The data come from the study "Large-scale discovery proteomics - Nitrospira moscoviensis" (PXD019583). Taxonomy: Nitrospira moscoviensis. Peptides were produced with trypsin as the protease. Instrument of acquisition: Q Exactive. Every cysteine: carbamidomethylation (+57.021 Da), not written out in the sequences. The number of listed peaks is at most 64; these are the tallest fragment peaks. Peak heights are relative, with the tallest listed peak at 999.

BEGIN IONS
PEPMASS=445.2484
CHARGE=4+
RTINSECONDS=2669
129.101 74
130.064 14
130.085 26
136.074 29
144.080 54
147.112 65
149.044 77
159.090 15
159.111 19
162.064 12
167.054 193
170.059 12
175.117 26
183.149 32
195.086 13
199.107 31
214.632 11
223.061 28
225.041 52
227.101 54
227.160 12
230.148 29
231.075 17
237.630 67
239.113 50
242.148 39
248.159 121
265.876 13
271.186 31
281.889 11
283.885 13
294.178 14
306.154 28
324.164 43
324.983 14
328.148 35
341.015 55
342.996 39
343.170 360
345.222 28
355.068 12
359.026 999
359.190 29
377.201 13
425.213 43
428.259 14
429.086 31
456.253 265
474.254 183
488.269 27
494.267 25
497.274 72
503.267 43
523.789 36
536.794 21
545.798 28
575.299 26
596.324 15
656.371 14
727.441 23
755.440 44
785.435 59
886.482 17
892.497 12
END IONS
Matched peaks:
ion	m/z
y1-H2O	129.101
y1-NH3	130.085
y1	147.112
y2-H2O	230.148
y4^2+	237.630
y2	248.159
internal SVH-H2O	306.154
internal SVH	324.164
internal TPE	328.148
b3	343.170
y3-H2O	359.190
y3	377.201
internal SVHT	425.213
a4	428.259
b4	456.253
y4	474.254
b9-H2O^2+	488.269
b9^2+	497.274
y9-H2O^2+	503.267
b10-H2O^2+	536.794
b10^2+	545.798
y5	575.299
y11-H2O^2+	596.324
b6	656.371
a7	727.441
b7	755.440
y7	785.435
y8	886.482
b8	892.497
First choice: RADIISVHTPLTPETK
ID confidence: very strong
Molecular formula: C78H132N22O25 | Theoretical neutral mass: 1776.9734 Da | Precursor mass error: -5.0 ppm | Share of listed intensity explained: 46% | Protein match: D-3-phosphoglycerate dehydrogenase (serA, A0A0K2GHQ9) | Position in protein: 197-212 | Protein's organism: Nitrospira moscoviensis | Neutral mass: 1776.964 Da | Order not fixed by the main ion series: R1-D3, I5-S6